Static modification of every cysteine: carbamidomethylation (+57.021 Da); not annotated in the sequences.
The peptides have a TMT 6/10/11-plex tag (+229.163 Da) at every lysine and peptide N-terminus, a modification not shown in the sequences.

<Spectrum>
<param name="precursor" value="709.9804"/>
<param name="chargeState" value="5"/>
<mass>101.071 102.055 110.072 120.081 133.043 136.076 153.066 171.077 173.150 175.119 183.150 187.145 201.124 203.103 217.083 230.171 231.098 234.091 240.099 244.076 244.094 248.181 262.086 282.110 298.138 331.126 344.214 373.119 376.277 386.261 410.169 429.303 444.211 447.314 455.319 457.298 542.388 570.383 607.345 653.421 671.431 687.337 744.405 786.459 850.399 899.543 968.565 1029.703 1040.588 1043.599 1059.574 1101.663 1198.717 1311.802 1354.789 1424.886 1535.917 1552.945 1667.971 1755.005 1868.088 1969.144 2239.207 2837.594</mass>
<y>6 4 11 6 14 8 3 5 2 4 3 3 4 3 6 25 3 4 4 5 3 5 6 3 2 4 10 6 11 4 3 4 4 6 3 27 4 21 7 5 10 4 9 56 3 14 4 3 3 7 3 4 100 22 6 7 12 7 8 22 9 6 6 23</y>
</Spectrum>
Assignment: NLITDICTEQCTLSDQLLPKHCAK
Confidence in the match: 0.99
Modified residues: only the fixed ones | Elemental formula: C143[13C]12H260N37[15N]3O47S3 | Calculated monoisotopic mass: 3544.8660 Da | Backbone bonds with an ion: 20 of 23 | Taxon: Homo sapiens | Observed mass: 3544.866 Da
Identified fragments:
y1: 376.277
y2: 447.314
y3: 607.345
y4: 744.405
y5: 1101.663
y6: 1198.717
y7: 1311.802
y8: 1424.886
y9: 1552.945
y10: 1667.971
y11: 1755.005
y12: 1868.088
y13: 1969.144
b1: 344.214
b2: 457.298
b3: 570.383
b4: 671.431
b5: 786.459
b6: 899.543
b7: 1059.574
y9-NH3: 1535.917
y15-H2O: 2239.207
b4-H2O: 653.421
a2: 429.303
a3: 542.388
internal LS: 201.124
internal TE-CO: 203.103
internal TD: 217.083
internal TE: 231.098
internal CT-CO: 234.091
internal CT-H2O: 244.076
internal DQ: 244.094
internal CT: 262.086
internal SDQ: 331.126
internal LSDQ: 444.211
internal PK: 455.319
immonium Q: 101.071
immonium E: 102.055
immonium H: 110.072
immonium C(cam): 133.043
whole tag: 230.171

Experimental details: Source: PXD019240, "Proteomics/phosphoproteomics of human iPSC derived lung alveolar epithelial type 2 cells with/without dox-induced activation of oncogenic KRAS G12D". Organism of origin: Homo sapiens. Human iPSC-derived alveolar epithelial type 2 cells (iAEC2s) engineered with a doxycycline-inducible oncogenic KRAS G12D cassette were used to model the earliest events of lung adenocarcinoma initiation. Dox-exposed and vehicle-exposed cells were compared by TMT-labelled deep proteomics and phosphoproteomics; all eight samples were pooled in one TMT set, so every run holds both conditions. The sample: strain: iPSC line with NKX2-1 GFP and SFTPC tdTomato reporters; material: iPSC-derived alveolar epithelial type 2 cells; genotype: doxycycline-inducible KRAS G12D in AAVS1; extract: whole proteome; tmt mix: doxycycline vs vehicle. Proteins were digested with trypsin. Which instrument? Q Exactive HF-X. These are deconvoluted peaks, so an ion of higher charge, the precursor included, can appear at its 1+ m/z.